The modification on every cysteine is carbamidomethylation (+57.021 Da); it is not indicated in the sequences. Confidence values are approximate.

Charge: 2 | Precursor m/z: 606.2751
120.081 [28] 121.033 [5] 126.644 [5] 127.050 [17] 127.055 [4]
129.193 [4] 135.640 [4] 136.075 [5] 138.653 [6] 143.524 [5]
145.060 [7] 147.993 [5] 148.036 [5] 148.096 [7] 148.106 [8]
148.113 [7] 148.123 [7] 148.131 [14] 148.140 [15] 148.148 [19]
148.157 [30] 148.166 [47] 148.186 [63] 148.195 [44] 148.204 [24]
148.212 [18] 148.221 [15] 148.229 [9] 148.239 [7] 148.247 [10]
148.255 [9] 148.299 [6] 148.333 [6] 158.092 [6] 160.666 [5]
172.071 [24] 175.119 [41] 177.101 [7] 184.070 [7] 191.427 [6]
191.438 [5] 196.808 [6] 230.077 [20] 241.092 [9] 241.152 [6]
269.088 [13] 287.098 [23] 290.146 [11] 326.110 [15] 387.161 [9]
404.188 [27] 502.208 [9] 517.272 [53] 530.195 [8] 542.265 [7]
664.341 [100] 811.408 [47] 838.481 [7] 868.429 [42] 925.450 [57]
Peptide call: GGGDGGFFLNDR
Confidence: 0.99
Mods: none
Elemental formula: C52H74N16O18
Error: -0.9 ppm
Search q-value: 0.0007
Explained peaks:
  175.119 y1
  290.146 y2
  404.188 y3
  517.272 y4
  664.341 y5
  811.408 y6
  868.429 y7
  925.450 y8
  172.071 b3
  287.098 b4
  158.092 y1-NH3
  387.161 y3-NH3
  269.088 b4-H2O
  326.110 b5-H2O
  530.195 b7-H2O
  230.077 internal ND
  120.081 imm(F)

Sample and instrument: The digestion used trypsin. The instrument was Orbitrap Fusion.